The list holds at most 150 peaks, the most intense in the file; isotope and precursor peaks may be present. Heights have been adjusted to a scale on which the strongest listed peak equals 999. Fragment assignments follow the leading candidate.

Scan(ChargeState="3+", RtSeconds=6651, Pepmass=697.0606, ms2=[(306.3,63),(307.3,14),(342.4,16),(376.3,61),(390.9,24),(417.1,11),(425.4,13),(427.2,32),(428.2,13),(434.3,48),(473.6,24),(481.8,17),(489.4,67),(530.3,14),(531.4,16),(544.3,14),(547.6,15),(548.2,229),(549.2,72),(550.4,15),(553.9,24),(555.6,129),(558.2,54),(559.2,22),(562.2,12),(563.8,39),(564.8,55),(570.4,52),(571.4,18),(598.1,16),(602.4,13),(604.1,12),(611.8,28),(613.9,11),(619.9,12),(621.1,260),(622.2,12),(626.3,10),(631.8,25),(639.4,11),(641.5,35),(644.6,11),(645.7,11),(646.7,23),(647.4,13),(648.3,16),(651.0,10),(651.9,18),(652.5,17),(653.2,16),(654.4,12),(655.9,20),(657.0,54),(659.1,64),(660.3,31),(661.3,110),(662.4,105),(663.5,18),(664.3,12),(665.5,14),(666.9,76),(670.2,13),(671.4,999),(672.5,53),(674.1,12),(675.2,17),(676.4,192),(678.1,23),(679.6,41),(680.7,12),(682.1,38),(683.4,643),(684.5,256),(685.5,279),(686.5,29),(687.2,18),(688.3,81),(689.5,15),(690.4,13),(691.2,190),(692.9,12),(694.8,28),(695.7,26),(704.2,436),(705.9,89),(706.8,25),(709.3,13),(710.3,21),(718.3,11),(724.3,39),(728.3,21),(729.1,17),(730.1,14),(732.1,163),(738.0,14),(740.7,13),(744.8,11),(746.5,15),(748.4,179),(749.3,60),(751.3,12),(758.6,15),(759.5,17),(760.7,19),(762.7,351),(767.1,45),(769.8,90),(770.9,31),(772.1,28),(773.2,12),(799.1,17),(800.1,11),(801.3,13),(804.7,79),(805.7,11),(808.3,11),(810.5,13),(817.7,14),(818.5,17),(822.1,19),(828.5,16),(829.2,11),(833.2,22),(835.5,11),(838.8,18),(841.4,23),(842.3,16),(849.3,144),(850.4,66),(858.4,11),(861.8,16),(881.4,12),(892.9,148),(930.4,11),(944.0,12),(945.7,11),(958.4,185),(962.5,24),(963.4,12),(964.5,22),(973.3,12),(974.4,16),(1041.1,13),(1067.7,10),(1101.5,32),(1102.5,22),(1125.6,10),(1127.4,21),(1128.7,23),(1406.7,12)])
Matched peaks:
306.3: y2
434.3: y3
548.2: y4
661.3: y5
748.4: y6
849.3: y7
962.5: y8
704.2: y12++
570.4: b3
683.4: b4
964.5: b7
621.1: b9++
671.4: b10++
892.9: b14++
958.4: b15++
611.8: b9-H2O++
705.9: b11-H2O++
762.7: b12-H2O++
691.2: precursor-H2O+++
549.2: y4 M+1
571.4: b3 M+1
684.5: b4 M+1
749.3: y6 M+1
850.4: y7 M+1
963.4: y8 M+1
Sequence: [TMT6plex]-NLIIPPSYLTSINQMR [confident]
Molecular formula: C91[13C]4H158N23[15N]O26S
Monoisotopic mass: 2088.1604 Da
Mass error: -0.2 ppm
Bonds covered: 11 of 15

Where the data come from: This sample is of Mus musculus origin. The proteins underwent trypsin digestion. MS/MS fragmentation: CID. Low-resolution MS/MS; allow 0.5 m/z on fragment masses.